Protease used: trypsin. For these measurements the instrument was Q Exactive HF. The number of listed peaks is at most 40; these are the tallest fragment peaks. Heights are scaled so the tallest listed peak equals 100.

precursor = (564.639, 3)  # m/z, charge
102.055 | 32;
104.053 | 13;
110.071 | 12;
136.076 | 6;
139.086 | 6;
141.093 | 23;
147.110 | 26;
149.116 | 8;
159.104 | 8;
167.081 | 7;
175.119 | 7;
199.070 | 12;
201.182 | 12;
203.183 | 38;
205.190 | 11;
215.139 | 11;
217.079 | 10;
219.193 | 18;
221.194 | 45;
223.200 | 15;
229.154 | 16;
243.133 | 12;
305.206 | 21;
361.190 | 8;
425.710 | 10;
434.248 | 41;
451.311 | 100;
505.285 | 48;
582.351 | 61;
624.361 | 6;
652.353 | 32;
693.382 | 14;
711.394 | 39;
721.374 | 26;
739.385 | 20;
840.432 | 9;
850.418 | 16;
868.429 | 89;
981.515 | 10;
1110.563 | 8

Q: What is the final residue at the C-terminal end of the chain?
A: The residue is lysine (K).

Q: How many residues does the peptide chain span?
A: It contains 9 residues.

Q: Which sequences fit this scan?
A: (itraq8)-EAFSEIEMK(itraq8)
Confidence in the match: 0.99

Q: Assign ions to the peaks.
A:
y1 451.311
y2 582.351
y3 711.394
b1 434.248
b2 505.285
b3 652.353
b4 739.385
b5 868.429
b6 981.515
b7 1110.563
y3-H2O 693.382
b4-H2O 721.374
b5-H2O 850.418
a3 624.361
a5 840.432
int SE-H2O 199.070
int SE 217.079
int EI 243.133
E immonium 102.055
M immonium 104.053

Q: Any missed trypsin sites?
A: Zero.

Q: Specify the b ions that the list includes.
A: b1, b2, b3, b4, b5, b6 and b7.